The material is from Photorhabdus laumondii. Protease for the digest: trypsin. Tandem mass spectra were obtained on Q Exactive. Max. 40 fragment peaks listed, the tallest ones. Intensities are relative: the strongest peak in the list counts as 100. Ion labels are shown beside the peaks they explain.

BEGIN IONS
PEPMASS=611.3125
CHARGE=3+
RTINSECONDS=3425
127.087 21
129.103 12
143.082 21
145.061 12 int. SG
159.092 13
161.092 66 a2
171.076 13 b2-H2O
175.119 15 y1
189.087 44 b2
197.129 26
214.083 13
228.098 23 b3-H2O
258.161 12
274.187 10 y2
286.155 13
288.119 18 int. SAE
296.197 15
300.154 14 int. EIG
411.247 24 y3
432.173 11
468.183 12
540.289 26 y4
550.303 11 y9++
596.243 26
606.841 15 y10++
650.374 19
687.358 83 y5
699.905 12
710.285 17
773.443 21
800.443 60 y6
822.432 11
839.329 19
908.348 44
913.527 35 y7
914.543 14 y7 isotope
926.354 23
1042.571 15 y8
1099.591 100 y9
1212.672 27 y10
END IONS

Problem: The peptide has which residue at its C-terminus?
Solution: R, that is, arginine.

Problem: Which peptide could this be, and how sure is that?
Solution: TSGSSAEIGELIFEHVR (prob. 99%)

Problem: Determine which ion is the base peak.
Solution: The ion y9 accounts for m/z 1099.591: the last 9 residues (GELIFEHVR), charge 1+.